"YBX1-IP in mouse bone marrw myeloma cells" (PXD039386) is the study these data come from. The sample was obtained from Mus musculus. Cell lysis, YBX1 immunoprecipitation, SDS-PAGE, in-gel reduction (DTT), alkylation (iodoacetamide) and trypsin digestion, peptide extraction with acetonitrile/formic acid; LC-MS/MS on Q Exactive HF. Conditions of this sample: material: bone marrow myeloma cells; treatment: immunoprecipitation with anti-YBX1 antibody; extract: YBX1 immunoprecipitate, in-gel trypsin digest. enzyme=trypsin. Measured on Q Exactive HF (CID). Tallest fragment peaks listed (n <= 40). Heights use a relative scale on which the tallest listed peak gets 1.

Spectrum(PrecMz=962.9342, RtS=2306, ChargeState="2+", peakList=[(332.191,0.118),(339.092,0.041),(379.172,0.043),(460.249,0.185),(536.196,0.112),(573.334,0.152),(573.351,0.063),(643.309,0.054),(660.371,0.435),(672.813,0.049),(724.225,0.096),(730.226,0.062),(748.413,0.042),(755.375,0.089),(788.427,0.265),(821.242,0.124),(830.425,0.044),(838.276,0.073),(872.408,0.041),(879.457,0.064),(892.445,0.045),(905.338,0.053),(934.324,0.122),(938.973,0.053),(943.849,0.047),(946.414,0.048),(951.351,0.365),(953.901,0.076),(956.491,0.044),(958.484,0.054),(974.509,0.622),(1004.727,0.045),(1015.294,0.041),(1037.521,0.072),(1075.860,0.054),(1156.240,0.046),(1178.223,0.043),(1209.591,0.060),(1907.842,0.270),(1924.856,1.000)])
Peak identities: {"y4": 332.191, "y5": 460.249, "y6": 573.334, "y7": 660.371, "y8": 788.427, "y9": 974.509, "b6": 724.225, "b7": 838.276, "b8": 951.351, "y9-H2O": 956.491, "y12-NH3(2+)": 672.813, "b7-NH3": 821.242, "b8-NH3": 934.324, "precursor": 1924.856}
ID: GDDEFC[Carbamidomethyl]NIWQSLQGAGK (99%)
Modified residues: carbamidomethylation on C6
Formula: C82H121N23O29S
Share of listed intensity explained: 69%
Bond coverage: 8 of 16
Protein match: 5'-3' exoribonuclease 1 (Xrn1, P97789)
Observed mass: 1923.854 Da